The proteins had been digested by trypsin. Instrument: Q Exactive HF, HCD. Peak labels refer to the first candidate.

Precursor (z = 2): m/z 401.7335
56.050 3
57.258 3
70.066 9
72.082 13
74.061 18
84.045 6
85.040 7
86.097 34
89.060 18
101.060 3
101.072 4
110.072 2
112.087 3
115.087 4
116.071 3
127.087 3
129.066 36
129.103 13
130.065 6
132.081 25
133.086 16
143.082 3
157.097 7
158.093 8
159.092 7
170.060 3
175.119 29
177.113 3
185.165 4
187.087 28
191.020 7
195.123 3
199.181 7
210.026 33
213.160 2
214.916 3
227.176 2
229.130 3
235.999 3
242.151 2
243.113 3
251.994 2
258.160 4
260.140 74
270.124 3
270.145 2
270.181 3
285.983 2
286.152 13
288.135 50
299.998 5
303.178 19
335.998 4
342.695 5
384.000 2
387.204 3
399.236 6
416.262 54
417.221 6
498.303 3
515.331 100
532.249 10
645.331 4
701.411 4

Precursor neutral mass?
Take the m/z, subtract 1.00728, multiply what remains by 2, and you get 801.452 Da.

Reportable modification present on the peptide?
No modification to report.

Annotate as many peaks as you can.
y5 515.33; a2 260.14; y4 416.26; b2 288.14; internal GA 129.07; imm(L/I) 86.10; y1 175.12; y3 303.18; a1 74.06; imm(V) 72.08; y3-NH3 286.15; y1-NH3 158.09; imm(W) 159.09; y4-NH3 399.24; y6-NH3++ 342.70; internal GA-CO 101.07; internal VL-CO 185.17; y6 701.41; b3 387.20; imm(R-NH3) 112.09; y5-NH3 498.30; y2-NH3 229.13; b2-H2O 270.12; internal VLG 270.18; internal VL 213.16; internal LGA 242.15

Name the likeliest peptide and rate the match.
1) TWVLGAR [99%]

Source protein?
Outer membrane protein beta-barrel domain-containing protein (NITINOP_1187, A0A0S4KX02), residues 44 to 50.

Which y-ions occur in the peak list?
y1, y3, y4, y5 and y6.

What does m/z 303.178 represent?
That peak, m/z 303.178, is y3: the last 3 residues (GAR), charge 1+.

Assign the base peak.
Ion: y5. m/z: 515.331. Corresponds to the last 5 residues (VLGAR), charge 1+.